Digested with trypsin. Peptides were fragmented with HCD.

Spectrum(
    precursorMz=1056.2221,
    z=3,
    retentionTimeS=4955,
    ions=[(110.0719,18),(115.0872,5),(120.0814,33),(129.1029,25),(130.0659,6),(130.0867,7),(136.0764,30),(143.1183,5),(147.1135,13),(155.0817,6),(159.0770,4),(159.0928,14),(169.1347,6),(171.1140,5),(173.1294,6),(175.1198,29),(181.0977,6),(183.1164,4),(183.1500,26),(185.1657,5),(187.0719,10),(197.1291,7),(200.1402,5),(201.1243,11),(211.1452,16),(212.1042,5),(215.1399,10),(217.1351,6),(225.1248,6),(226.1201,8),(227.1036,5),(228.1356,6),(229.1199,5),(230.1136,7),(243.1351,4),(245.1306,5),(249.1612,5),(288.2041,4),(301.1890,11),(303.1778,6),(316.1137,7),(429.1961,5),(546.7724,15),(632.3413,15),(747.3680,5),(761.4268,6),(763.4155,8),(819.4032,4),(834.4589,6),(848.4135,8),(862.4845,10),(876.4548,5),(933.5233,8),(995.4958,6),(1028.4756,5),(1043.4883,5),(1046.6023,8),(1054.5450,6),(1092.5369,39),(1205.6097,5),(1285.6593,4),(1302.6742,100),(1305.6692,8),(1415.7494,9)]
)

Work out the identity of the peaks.
175.1198 [y1 +R] | 303.1778 [y2 +Q] | 632.3413 [y5 +SIE] | 747.3680 [y6 +D] | 848.4135 [y7 +T] | 995.4958 [y8 +F] | 1092.5369 [y9 +P] | 546.7724 [y9++] | 1205.6097 [y10 +L] | 1302.6742 [y11 +P] | 1415.7494 [y12 +I] | 187.0719 [b2 +GE] | 316.1137 [b3 +E] | 429.1961 [b4 +L] | 819.4032 [b7 +NYL] | 876.4548 [b16++] | 1285.6593 [y11-NH3] | 159.0770 [a2] | 169.1347 [int PV-CO] | 173.1294 [int SI-CO] | 183.1500 [int IP-CO] | 197.1291 [int PV] | 200.1402 [int LN-CO] | 201.1243 [int SI] | 211.1452 [int IP] | 212.1042 [int TQ-H2O] | 215.1399 [int IT] | 217.1351 [int PF-CO] | 225.1248 [int EL-H2O] | 228.1356 [int LN] | 230.1136 [int TQ] | 243.1351 [int EL] | 245.1306 [int PF] | 110.0719 [immonium H] | 120.0814 [immonium F] | 136.0764 [immonium Y]

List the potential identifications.
GEELNYLAPVHSITQVIPLPFTDSIEQR (99%)